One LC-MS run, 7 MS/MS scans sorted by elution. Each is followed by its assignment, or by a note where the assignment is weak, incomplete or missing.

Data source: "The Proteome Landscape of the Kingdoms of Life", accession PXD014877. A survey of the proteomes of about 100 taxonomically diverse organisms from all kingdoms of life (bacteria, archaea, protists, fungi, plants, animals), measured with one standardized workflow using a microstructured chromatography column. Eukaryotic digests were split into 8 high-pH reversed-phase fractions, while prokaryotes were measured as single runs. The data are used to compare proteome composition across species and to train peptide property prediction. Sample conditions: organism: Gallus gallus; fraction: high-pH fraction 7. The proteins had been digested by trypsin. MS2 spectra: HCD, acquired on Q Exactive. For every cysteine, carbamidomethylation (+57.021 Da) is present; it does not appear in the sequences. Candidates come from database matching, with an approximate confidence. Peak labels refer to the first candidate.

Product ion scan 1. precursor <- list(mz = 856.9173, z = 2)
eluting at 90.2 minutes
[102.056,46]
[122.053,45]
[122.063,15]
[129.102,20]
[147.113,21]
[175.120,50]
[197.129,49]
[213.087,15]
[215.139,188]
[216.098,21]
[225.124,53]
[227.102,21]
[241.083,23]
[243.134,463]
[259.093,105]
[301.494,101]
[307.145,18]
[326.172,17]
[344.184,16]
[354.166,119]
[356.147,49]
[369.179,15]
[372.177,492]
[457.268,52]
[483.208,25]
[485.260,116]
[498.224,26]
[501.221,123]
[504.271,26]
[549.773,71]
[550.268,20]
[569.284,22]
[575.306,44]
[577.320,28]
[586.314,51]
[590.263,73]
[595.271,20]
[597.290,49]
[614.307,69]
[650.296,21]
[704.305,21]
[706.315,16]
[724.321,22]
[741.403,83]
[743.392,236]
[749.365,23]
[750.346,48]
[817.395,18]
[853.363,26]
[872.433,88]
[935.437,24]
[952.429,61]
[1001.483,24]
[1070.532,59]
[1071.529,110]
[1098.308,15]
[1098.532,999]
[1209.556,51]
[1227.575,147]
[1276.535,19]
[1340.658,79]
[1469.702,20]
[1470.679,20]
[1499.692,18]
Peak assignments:
y_1 +K	147.113
y_4 +EEV	504.271
y_5 +A	575.306
y_7 +PA	743.392
y_8 +E	872.433
y_9 +E	1001.483
y_10 +P	1098.532
y_10^2	549.773
y_11 +E	1227.575
y_12 +L	1340.658
y_13 +E	1469.702
b_2 +IE	243.134
b_3 +E	372.177
b_4 +L	485.260
b_5 +E	614.307
y_1-18	129.102
y_11-18	1209.556
b_2-18	225.124
b_3-18	354.166
a_2	215.139
a_3	344.184
a_4	457.268
internal EP	227.102
internal EE-18	241.083
internal EE	259.093
internal EPE	356.147
internal EPAA	369.179
internal PAAEE	498.224
internal EELE	501.221
internal PEEPAA	595.271
internal PAAEEV	597.290
Imm-E	102.056
Leading candidate: IEELEPEEPAAEEVK with an M+1 precursor
P(correct): 0.99
Modifications: none | Backbone bonds with an ion: 10 of 14 | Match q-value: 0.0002 | Protein: (E3-independent) E2 ubiquitin-conjugating enzyme (UBE2O, A0A8V1ACU3)

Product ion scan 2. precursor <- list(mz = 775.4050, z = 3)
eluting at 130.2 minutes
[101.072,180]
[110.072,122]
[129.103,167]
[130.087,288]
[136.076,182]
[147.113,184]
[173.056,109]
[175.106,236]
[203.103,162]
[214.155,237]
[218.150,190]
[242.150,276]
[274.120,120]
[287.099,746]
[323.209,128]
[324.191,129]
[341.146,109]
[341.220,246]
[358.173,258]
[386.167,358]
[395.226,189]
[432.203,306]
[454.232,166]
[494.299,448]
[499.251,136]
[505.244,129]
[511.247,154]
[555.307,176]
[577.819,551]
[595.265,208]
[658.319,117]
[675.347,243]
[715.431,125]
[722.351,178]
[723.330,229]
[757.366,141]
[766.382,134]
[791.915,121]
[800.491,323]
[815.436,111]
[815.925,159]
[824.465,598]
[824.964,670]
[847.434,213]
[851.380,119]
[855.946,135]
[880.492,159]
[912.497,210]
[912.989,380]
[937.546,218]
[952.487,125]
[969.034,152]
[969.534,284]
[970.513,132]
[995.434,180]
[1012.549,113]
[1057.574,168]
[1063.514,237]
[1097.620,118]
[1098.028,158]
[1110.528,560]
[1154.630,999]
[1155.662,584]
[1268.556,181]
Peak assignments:
y_1 +K	147.113
y_2 +A	218.150
y_8	800.491
y_9 +H	937.546
y_14^2	791.915
y_15^2 +Q	855.946
y_16^2 +L	912.497
y_17^2 +L	969.034
b_2 +DG	173.056
b_3 +N	287.099
b_4 +V	386.167
b_5 +L	499.251
y_1-18	129.103
y_1-17	130.087
y_15-17^2	847.434
y_16-64^2	880.492
a_4	358.173
Imm-Q	101.072
Imm-H	110.072
y_17^2 isotope	969.534
Leading candidate: DGNVLLQEM(+15.99)QIQHPTASLIAK with an M+2 precursor
P(correct): 0.55
Alternative assignments: DGNVLLQ(+0.98)EM(+15.99)QIQHPTASLIAK with an M+1 precursor (prob. 0.25)
Either deamidation, or the instrument picked a heavier isotope.

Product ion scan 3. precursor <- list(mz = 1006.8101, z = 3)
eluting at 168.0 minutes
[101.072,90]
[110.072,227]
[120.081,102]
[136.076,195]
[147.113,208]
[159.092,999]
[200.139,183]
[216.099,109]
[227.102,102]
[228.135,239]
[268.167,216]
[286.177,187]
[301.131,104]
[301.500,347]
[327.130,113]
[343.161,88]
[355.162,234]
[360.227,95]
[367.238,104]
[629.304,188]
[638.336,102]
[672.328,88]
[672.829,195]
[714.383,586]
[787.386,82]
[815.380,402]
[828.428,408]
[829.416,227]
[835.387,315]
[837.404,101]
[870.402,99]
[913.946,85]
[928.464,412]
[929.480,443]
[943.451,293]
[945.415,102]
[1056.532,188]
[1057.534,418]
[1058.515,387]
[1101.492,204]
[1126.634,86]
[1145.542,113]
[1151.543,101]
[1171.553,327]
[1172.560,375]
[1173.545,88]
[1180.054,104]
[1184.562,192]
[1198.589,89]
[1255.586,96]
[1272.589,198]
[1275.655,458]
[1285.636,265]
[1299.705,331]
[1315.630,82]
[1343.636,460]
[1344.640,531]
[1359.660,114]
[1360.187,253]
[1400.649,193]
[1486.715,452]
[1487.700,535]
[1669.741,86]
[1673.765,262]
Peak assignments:
y_1 +K	147.113
y_3 +NV	360.227
y_6 +PQE	714.383
y_7 +N	828.428
y_8 +D	943.451
y_9 +L	1056.532
y_10 +D	1171.553
y_13 +DSI	1486.715
b_2 +HY	301.131
b_5 +LSQ	629.304
b_6 +W	815.380
b_7 +I	928.464
b_10 +ESQ	1272.589
b_11 +A	1343.636
b_11^2	672.328
b_19^2	1151.543
b_10-17	1255.586
b_15-18^2	913.946
a_6	787.386
internal SQ	216.099
internal DNP	327.130
internal LDN	343.161
internal PQE	355.162
Imm-Q	101.072
Imm-H	110.072
Imm-Y	136.076
Imm-W	159.092
b_11^2 isotope	672.829
y_9 isotope	1057.534
y_10 isotope	1172.560
b_11 isotope	1344.640
Leading candidate: HYLSQWIESQAWDSIDLDNPQENVK with an M+3 precursor
P(correct): 0.95
Modifications: none | Backbone bonds with an ion: 14 of 24 | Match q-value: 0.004

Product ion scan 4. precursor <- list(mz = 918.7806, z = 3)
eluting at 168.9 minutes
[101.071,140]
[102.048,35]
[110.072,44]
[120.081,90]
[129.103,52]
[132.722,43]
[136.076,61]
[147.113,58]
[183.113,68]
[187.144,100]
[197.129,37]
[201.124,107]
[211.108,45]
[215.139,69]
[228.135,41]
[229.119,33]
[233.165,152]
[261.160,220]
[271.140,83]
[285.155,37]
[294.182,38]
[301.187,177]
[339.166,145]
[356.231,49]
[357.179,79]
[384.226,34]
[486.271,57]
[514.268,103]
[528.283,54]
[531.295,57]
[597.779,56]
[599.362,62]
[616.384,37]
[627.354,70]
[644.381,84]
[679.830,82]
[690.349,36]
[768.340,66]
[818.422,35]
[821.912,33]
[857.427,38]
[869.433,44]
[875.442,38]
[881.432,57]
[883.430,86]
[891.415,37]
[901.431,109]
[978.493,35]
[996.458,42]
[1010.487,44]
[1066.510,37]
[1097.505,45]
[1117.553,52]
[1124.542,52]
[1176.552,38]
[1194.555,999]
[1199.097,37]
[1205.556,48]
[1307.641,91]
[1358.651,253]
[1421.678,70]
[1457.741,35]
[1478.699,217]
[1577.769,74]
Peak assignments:
y_1 +K	147.113
y_8	1010.487
y_9 +N	1124.542
y_11 +PH	1358.651
y_11^2	679.830
b_2 +EV	229.119
b_3 +Q	357.179
y_1-18	129.103
b_2-18	211.108
b_3-18	339.166
a_2	201.124
Imm-Q	101.071
Imm-H	110.072
Imm-Y	136.076
Leading candidate: EVQYTLEM(+15.99)ITAVPHNESAWNYLK with an M+2 precursor
P(correct): 0.90
Modifications: oxidation on M8 | Backbone bonds with an ion: 6 of 22 | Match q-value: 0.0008 | Protein: Protein farnesyltransferase/geranylgeranyltransferase type-1 subunit alpha (FNTA, A0A8V0YNE3)

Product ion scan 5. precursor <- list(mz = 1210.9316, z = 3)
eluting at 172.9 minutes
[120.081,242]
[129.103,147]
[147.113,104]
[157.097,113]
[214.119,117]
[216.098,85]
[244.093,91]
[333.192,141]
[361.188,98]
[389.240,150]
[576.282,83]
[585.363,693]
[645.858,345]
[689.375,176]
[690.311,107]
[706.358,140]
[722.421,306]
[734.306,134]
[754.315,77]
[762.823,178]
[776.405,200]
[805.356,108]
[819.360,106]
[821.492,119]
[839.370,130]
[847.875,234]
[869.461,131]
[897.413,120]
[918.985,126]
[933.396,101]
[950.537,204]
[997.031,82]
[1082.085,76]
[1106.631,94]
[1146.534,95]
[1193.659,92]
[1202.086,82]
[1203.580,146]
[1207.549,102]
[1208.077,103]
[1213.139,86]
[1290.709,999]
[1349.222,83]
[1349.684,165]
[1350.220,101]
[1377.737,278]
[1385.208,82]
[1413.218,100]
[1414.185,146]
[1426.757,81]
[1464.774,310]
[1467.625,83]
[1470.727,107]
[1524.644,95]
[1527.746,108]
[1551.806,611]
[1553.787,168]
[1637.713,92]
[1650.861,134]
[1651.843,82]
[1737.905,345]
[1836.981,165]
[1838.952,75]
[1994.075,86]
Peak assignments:
y_1 +K	147.113
y_3 +LE	389.240
y_5 +PV	585.363
y_6 +H	722.421
y_7 +V	821.492
y_8 +E	950.537
y_10 +GV	1106.631
y_11 +S	1193.659
y_12 +P	1290.709
y_12^2	645.858
y_13 +S	1377.737
y_13^2	689.375
y_14 +S	1464.774
y_15 +S	1551.806
y_15^2	776.405
y_16 +V	1650.861
y_17 +S	1737.905
y_17^2	869.461
y_18 +V	1836.981
y_18^2	918.985
y_20^2 +GV	997.031
y_22^2 +GL	1082.085
y_29^2	1413.218
y_30^2 +N(+0.98)	1470.727
y_31^2 +N	1527.746
b_2 +GV	157.097
b_3 +G	214.119
b_4 +F	361.188
b_6 +SQ	576.282
b_7 +N	690.311
b_8 +N(+0.98)	805.356
b_10 +GA	933.396
b_15	1467.625
b_16 +G	1524.644
b_17 +L	1637.713
a_2	129.103
a_4	333.192
internal SQ	216.098
internal EN	244.093
Imm-F	120.081
Leading candidate: GVGFSQNN(+0.98)GAGSENFGLGVVSVSSSPSGVEVHPVLEK with an M+1 precursor
P(correct): 0.60
Alternative assignments: GVGFSQNNGAGSEN(+0.98)FGLGVVSVSSSPSGVEVHPVLEK with an M+1 precursor (prob. 0.25)
Protein: YTH domain-containing family protein (YTHDF3, A0A8V0XFA0)

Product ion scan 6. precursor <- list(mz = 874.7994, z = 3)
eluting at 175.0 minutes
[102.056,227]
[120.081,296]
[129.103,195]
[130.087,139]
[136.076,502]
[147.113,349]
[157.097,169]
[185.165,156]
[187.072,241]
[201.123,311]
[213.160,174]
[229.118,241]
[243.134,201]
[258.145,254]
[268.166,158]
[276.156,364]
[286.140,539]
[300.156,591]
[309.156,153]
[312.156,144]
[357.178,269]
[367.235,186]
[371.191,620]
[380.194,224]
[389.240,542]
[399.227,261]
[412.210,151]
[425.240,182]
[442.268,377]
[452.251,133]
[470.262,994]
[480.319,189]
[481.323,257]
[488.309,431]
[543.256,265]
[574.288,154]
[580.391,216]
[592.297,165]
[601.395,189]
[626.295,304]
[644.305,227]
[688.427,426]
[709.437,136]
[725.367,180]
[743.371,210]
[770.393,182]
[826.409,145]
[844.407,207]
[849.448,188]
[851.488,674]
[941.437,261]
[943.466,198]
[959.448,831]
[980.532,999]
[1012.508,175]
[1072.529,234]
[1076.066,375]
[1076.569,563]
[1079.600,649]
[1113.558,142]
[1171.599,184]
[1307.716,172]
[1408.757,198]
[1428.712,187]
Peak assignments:
y_1 +K	147.113
y_2 +E	276.156
y_3 +I	389.240
y_4 +V	488.309
y_5 +I	601.395
y_6 +S	688.427
y_7 +Y	851.488
y_8 +E	980.532
y_9 +V	1079.600
y_11 +DL	1307.716
y_12 +T	1408.757
y_19^2	1076.066
b_2 +VG	157.097
b_3 +E	286.140
b_4 +L	399.227
b_5 +A	470.262
b_9	849.448
b_10 +Y	1012.508
b_11 +T	1113.558
b_14 +VTD	1428.712
y_1-17	130.087
b_5-18	452.251
a_2	129.103
a_3	258.145
a_5	442.268
internal LV-28	185.165
internal GE	187.072
internal TV	201.123
internal LV	213.160
internal DL	229.118
internal EL	243.134
internal GEL	300.156
internal PPN	309.156
internal GELA	371.191
internal APPN	380.194
internal PPNAY	543.256
internal PPNAYT	644.305
Imm-E	102.056
Imm-Y	136.076
y_19^2 isotope	1076.569
Leading candidate: VGELAPPNAYTVTDLVEYSIVIEK with an M+2 precursor
P(correct): 0.99
Modifications: none | Backbone bonds with an ion: 19 of 23 | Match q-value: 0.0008 | Protein: Dolichyl-diphosphooligosaccharide--protein glycosyltransferase 48 kDa subunit (DDOST, P48440)

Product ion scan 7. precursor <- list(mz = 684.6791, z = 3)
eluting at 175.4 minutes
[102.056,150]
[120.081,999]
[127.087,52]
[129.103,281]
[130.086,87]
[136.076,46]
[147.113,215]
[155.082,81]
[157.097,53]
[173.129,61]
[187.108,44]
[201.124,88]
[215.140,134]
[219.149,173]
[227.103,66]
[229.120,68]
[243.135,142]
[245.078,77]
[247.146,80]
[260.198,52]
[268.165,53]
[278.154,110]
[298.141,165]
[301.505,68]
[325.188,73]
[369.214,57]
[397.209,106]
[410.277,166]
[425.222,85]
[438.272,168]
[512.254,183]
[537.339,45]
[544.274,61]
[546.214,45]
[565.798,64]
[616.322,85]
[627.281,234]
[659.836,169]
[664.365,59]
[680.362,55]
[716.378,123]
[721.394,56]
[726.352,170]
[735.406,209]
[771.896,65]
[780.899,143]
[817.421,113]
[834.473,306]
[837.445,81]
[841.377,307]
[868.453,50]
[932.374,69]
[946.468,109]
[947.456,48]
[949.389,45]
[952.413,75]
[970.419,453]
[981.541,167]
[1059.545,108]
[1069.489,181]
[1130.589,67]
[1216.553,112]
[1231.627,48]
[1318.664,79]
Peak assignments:
y_1 +K	147.113
y_2 +M	278.154
y_3 +F	425.222
y_4 +S	512.254
y_5 +D	627.281
y_6 +V	726.352
y_7 +D	841.377
y_8 +E	970.419
y_9 +V	1069.489
y_10 +F	1216.553
b_2 +GP	155.082
b_3 +L	268.165
b_4 +G	325.188
b_5 +I	438.272
b_7 +PE	664.365
b_8 +A	735.406
b_9 +V	834.473
b_10 +F	981.541
y_1-18	129.103
y_1-17	130.086
y_8-18	952.413
a_2	127.087
a_5	410.277
internal VE-28	201.124
internal VF-28	219.149
internal PE	227.103
internal VE	229.120
internal ED	245.078
internal VF	247.146
internal PEA	298.141
internal GIPE	397.209
internal PEAVF	544.274
Imm-E	102.056
Imm-F	120.081
Leading candidate: GPLGIPEAVFVEDVDSFMK with an M+2 precursor
P(correct): 0.99
Modifications: none | Backbone bonds with an ion: 16 of 18 | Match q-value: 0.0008 | Protein: Prefoldin subunit 3 (PICALML, A0A8V0YM65)